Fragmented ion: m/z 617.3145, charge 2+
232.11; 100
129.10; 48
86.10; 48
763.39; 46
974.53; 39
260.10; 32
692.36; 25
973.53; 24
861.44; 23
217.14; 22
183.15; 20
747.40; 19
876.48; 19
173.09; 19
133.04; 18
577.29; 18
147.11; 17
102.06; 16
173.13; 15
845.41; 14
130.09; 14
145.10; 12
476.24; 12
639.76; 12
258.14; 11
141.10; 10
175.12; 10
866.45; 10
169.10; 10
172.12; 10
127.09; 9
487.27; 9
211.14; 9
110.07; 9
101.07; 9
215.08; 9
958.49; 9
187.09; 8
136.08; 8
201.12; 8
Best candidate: C(+57.02)VLNGLTSNQK
Posterior probability: 0.99
Mods: carbamidomethylation on C1
Precursor error: -3.1 ppm
Share of listed intensity explained: 54%
Backbone bonds with an ion: 7 of 10
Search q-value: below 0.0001
Precursor neutral mass: 1232.614 Da
Peak identities: 86.10: Imm-L/I, 101.07: Imm-Q, 129.10: y1-H2O, 130.09: y1-NH3, 133.04: a1, 147.11: y1, 232.11: a2, 258.14: y2-NH3, 260.10: b2, 476.24: y4, 577.29: y5, 747.40: y7, 845.41: b8, 861.44: y8, 974.53: y9
Probable second peptide in the scan: TASPLASSTLER, 2+, precursor 616.83. Ions: 173.09: b2, 175.12: y1, 692.36: y6, 763.39: y7, 876.48: y8, 973.53: y9

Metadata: Organism: Mytilus edulis. Sample conditions: material: digestive gland mitochondria; extract: phosphoprotein enrichment; treatment: hypoxia-reoxygenation (10 min anoxia, 15 min reoxygenation). Enzyme: trypsin. The mass spectrometer used for acquisition was Q Exactive.